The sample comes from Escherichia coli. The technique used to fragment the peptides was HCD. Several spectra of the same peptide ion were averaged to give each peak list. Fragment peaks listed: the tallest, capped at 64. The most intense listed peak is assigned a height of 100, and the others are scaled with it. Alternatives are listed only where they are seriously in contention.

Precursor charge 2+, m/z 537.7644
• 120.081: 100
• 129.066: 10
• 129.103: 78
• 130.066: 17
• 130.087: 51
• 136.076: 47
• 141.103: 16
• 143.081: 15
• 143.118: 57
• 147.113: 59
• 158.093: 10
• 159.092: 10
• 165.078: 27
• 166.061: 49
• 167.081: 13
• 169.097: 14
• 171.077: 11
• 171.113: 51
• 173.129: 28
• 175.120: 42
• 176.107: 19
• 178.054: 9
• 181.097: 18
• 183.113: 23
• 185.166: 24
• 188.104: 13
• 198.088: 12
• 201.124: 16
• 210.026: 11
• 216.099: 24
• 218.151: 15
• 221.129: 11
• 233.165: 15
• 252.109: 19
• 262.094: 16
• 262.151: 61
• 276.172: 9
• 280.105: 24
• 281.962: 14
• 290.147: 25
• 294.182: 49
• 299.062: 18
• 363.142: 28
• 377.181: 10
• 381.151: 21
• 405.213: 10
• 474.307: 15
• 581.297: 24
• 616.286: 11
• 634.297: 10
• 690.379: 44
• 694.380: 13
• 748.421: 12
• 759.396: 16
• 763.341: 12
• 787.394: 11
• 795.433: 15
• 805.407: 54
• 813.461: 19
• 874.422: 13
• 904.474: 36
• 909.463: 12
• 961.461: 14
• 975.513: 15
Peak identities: imm F 120.081; y(1)-18 129.103; y(1) 147.113; y(1)-17 130.087; y(2) 294.182; b(1) 166.061; b(3)-18 363.142; b(2) 280.105; y(5) 581.297; b(3) 381.151; a(2) 252.109; b(2)-18 262.094; y(7) 795.433; y(6) 694.380; y(8) 909.463; b(7)-18 763.341; y(3)-18 405.213; b(6)-18 634.297; y(2)-18 276.172
Best hit: (+27.99)-HNTLGTEFK
Assignment confidence: firm, 99%
Modifications: formylation on the N-terminus
Matched intensity: 38%
Cleavages seen: 6 of 8
From protein: UTP--glucose-1-phosphate uridylyltransferase (galU, P0AEP3)
Stretches of unproven order: G5-E7